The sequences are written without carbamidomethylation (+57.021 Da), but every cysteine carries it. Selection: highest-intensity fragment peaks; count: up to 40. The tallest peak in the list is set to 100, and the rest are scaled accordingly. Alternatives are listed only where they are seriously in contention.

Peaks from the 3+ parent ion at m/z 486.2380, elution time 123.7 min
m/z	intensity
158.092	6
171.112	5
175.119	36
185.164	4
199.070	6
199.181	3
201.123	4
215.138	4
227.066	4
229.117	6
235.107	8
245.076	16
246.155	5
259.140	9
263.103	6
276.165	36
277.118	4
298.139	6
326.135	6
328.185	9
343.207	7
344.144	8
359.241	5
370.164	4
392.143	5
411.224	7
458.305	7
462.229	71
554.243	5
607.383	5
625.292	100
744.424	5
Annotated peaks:
| m/z | ion |
|---|---|
| 175.119 | y1 +R |
| 276.165 | y2 +T |
| 462.229 | y4 +GE |
| 625.292 | y5 +Y |
| 245.076 | b2 +ED |
| 344.144 | b3 +V |
| 158.092 | y1-NH3 |
| 259.140 | y2-NH3 |
| 227.066 | b2-H2O |
| 326.135 | b3-H2O |
| 554.243 | b5-H2O |
| 201.123 | internal ID-CO |
| 229.117 | internal ID |
| 235.107 | internal DF-CO |
| 263.103 | internal DF |
| 328.185 | internal DVI |
Putative peptide: EDVIDFIYGETR
Match probability: 0.99
Runners-up: none
Modified residues: none
Chemical formula: C65H97N15O23
Calculated monoisotopic mass: 1455.6882 Da
Explained intensity: 80%
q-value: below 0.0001
Organism: Ruegeria pomeroyi
Observed mass: 1455.692 Da

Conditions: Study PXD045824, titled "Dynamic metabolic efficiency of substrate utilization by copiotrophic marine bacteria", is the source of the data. Species in the dataset: Alteromonas macleodii and Ruegeria pomeroyi DSS-3. Sample conditions: strain: DSS-3; material: cells; medium: acetate. Enzymatic digestion was performed using trypsin. Data acquired on Orbitrap Fusion.